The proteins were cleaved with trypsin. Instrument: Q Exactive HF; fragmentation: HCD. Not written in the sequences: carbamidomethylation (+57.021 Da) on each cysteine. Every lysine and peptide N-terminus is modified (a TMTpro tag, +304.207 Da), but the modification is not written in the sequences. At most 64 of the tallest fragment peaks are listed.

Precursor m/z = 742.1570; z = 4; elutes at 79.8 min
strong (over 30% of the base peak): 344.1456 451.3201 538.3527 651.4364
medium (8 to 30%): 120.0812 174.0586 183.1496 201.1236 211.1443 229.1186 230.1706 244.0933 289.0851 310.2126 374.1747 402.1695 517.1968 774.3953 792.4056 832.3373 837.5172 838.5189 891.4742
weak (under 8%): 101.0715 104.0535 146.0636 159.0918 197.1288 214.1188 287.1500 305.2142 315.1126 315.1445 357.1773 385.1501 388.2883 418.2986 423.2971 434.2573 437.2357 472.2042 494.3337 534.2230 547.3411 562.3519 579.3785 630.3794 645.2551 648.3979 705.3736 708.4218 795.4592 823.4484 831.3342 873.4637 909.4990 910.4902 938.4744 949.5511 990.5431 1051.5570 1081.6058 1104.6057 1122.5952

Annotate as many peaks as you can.
451.3201	y1 +K
579.3785	y2 +Q
708.4218	y3 +E
823.4484	y4 +D
938.4744	y5 +D
1051.5570	y6 +I
1122.5952	y7 +A
418.2986	b1 +L
705.3736	b4 +DDG
792.4056	b5 +S
891.4742	b6 +V
990.5431	b7 +V
562.3519	y2-NH3
774.3953	b5-H2O
873.4637	b6-H2O
310.2126	internal VPI
344.1456	internal IDD
423.2971	internal PIVL
494.3337	internal PIVLA
101.0715	Imm-Q
104.0535	Imm-M
305.2142	cleaved tag

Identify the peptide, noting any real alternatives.
- LDDGSVVNMSVPIVLAIDDEQK [99%]